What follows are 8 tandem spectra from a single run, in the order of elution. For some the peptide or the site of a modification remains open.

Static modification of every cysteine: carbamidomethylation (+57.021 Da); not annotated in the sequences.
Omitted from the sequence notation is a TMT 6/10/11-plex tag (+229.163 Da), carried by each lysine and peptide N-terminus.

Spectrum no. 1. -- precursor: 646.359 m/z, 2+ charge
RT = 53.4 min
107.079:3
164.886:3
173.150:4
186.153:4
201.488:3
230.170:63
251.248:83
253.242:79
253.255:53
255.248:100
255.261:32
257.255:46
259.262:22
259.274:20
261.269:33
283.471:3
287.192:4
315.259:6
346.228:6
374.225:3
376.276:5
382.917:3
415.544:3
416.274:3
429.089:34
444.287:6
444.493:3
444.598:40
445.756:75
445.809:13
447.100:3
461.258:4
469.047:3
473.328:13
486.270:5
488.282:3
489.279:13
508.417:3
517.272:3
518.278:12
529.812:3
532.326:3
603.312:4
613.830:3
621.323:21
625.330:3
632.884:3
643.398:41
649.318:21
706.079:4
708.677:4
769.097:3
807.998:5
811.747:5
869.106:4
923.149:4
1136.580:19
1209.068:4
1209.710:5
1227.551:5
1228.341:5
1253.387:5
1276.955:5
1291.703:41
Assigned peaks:
  230.170 cleaved tag
  287.192 b1
  346.228 a2
  374.225 b2
  376.276 y1
  461.258 b3
  473.328 y2
  518.278 b4
  621.323 a5
  643.398 y4
  649.318 b5
  1291.703 p
Sequences that fit:
1. GSSGMP(+15.99)GPK [tentative, 40%]

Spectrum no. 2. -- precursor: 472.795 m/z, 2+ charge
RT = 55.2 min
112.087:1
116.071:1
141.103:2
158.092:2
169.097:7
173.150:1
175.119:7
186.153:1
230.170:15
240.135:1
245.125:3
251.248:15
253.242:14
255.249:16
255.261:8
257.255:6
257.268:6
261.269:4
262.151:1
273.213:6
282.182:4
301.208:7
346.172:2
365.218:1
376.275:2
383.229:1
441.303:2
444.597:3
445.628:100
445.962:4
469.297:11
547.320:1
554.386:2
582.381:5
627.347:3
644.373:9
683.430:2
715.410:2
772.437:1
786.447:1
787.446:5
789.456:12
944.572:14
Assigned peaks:
  112.087 imm. R-NH3
  158.092 y1-NH3
  175.119 y1
  230.170 cleaved tag
  245.125 y2-NH3
  262.151 y2
  273.213 a1
  301.208 b1
  346.172 y3-NH3
  441.303 a3
  469.297 b3
  547.320 y5
  554.386 a4
  582.381 b4
  627.347 y6-NH3
  644.373 y6
  683.430 b5
  944.572 p
Sequences that fit:
1. APALTSR [good, 90%]

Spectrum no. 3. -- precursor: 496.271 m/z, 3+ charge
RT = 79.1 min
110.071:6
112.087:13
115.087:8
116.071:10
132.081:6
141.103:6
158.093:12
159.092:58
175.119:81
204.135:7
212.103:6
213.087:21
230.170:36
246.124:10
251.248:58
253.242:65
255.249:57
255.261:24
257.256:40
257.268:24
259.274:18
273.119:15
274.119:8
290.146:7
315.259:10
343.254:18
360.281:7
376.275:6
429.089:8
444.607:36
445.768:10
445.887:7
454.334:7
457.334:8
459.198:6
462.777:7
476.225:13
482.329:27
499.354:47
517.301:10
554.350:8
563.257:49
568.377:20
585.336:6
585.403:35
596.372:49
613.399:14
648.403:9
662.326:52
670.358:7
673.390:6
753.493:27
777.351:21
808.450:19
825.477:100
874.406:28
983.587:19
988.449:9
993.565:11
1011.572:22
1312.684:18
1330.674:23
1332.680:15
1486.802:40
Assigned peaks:
  112.087 imm. R-NH3
  158.093 y1-NH3
  159.092 imm. W
  175.119 y1
  212.103 NP internal
  213.087 PD internal
  230.170 cleaved tag
  246.124 SW-CO internal
  273.119 y2-NH3
  274.119 SW internal
  290.146 y2
  315.259 a1
  343.254 b1
  459.198 y3-NH3
  462.777 b6^2+
  476.225 y3
  482.329 b2-NH3
  499.354 b2
  563.257 y4
  585.403 a3
  596.372 b3-NH3
  613.399 b3
  662.326 y5
  777.351 y6
  808.450 b5-NH3
  825.477 b5
  874.406 y7
  983.587 a7
  988.449 y8
  993.565 b7-H2O
  1011.572 b7
  1312.684 b9
  1486.802 p
Sequences that fit:
1. LRNPDVSWDR [firm, 99%]
Taxon: Cyprinodon variegatus

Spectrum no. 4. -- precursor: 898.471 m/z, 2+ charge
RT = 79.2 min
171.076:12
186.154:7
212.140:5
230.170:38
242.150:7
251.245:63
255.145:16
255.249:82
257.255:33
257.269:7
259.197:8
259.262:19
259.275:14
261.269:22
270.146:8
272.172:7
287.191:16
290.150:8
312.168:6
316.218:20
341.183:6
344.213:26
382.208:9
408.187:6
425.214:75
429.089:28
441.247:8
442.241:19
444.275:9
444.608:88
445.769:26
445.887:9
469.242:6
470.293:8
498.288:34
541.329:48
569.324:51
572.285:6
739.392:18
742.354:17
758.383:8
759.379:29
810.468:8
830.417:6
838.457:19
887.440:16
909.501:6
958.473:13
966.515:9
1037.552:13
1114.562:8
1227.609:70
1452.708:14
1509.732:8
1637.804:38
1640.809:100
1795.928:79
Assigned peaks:
  230.170 cleaved tag
  255.145 y2-NH3
  259.197 a1
  270.146 P(+15.99)GV internal
  272.172 y2
  287.191 b1
  312.168 y3-NH3
  316.218 a2
  341.183 AP(+15.99)GV internal
  344.213 b2
  425.214 y4-NH3
  442.241 y4
  469.242 P(+15.99)GVAGA internal
  470.293 a4
  498.288 b4
  541.329 a5
  569.324 b5
  572.285 y5-NH3
  739.392 b7
  742.354 y7-NH3
  759.379 y7
  810.468 a8
  830.417 y8
  838.457 b8
  887.440 y9
  909.501 b9
  958.473 y10
  966.515 b10
  1037.552 b11
  1114.562 y12
  1227.609 y13
  1452.708 y16
  1509.732 y17
  1795.928 p
Sequences that fit:
1. GGPGAP(+15.99)GVAGAP(+15.99)GFP(+15.99)GPR [fair, 75%]

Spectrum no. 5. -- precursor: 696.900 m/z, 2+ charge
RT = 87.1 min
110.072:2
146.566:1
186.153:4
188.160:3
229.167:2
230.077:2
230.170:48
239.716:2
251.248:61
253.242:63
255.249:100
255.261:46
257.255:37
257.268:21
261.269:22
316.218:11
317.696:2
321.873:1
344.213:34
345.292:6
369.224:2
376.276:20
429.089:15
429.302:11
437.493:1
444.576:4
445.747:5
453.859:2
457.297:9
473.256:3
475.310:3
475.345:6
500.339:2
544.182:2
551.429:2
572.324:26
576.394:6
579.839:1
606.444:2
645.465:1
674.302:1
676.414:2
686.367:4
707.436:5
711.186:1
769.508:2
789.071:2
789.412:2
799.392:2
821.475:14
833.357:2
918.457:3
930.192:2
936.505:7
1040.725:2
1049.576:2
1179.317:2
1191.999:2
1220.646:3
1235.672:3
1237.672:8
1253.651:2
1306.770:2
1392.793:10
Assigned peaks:
  230.170 cleaved tag
  316.218 a1
  344.213 b1
  376.276 y1
  429.302 a2
  457.297 b2
  475.345 y2
  572.324 b3
  576.394 y3
  686.367 b4
  707.436 y4
  799.392 b5-H2O
  821.475 y5
  918.457 b6
  936.505 y6
  1392.793 p
Sequences that fit:
1. NIN(+0.98)NMTVK [firm, 99%]
Taxon: Cyprinodon variegatus

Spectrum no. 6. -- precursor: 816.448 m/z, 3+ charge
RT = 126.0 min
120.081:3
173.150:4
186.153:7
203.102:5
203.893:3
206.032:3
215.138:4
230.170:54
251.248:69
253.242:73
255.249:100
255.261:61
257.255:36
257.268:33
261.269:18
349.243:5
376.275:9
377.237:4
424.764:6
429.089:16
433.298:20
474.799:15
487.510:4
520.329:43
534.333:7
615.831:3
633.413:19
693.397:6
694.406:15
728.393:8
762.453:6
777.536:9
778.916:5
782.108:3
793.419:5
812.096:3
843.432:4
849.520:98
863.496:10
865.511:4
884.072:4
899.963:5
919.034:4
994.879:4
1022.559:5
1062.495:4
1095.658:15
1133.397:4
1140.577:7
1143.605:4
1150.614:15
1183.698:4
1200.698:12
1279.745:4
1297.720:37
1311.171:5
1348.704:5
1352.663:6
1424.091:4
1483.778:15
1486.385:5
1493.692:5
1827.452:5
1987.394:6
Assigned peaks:
  120.081 imm. F
  230.170 cleaved tag
  349.243 a1
  376.275 y1
  377.237 b1
  433.298 y2
  474.799 b4^2+
  520.329 y3
  633.413 y4
  762.453 y5
  843.432 b11^2+
  849.520 b3
  863.496 y6
  1095.658 b5
  1150.614 y9
  1297.720 b7
  1352.663 y11
  1483.778 b9
Sequences that fit:
1. FKDVFSN(+0.98)GETTELSGK [firm, 98%]
Taxon: Cyprinodon variegatus

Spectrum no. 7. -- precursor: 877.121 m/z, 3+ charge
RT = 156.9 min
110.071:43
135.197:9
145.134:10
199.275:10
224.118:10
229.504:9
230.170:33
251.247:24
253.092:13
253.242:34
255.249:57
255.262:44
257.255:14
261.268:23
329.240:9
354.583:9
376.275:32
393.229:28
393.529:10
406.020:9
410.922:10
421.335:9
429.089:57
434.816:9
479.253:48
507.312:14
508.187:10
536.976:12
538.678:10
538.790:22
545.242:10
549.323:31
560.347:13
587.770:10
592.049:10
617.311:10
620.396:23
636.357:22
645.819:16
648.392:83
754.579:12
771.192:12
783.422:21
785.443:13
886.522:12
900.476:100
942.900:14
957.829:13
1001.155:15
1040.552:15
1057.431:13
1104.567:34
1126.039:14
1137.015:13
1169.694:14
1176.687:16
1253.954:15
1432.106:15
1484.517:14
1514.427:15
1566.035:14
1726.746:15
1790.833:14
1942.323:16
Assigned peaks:
  110.071 imm. H
  230.170 cleaved tag
  329.240 b1
  376.275 y1
  393.229 b5^2+
  479.253 b7^2+
  507.312 y2
  549.323 b3
  617.311 b9^2+
  620.396 a4
  636.357 y3
  645.819 b10^2+
  648.392 b4
  783.422 y4
  785.443 b5
  900.476 b6
  1104.567 b8
Sequences that fit:
1. VYGVHDGFEGLAN(+0.98)GSIFEMK [good, 85%]
Taxon: Cyprinodon variegatus

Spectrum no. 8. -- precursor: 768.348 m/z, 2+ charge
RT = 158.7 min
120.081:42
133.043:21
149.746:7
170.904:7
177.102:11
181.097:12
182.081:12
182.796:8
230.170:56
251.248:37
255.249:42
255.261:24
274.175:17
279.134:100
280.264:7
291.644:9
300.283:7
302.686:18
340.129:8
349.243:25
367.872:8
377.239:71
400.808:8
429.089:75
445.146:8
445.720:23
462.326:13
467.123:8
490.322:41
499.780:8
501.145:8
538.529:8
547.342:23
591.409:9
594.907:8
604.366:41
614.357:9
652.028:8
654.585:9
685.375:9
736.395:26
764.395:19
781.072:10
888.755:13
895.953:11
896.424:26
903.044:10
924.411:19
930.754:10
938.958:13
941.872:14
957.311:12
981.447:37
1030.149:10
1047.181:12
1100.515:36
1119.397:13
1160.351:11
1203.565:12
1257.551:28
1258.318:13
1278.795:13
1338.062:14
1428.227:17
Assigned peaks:
  120.081 imm. F
  133.043 imm. C(cam)
  182.081 y1
  230.170 cleaved tag
  279.134 y2
  349.243 a1
  377.239 b1
  462.326 a2
  490.322 b2
  547.342 b3
  604.366 b4
  764.395 b5
  981.447 b7
  1257.551 b9
Sequences that fit:
1. FIGGCCGFEPY [firm, 99%]

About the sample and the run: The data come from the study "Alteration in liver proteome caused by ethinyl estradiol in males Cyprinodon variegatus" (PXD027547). Species of origin: Cyprinodon variegatus. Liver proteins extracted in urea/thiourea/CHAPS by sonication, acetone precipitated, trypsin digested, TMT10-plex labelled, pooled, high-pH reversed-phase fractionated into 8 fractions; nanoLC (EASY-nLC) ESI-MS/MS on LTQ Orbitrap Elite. The sample: run type: fraction series; material: liver; sex: male; TMT mix: 5 ethinyl estradiol 100 ng/L pools and 5 solvent control (DMSO) pools; time: 7 days exposure. The proteins underwent trypsin digestion. Instrument: LTQ Orbitrap Elite.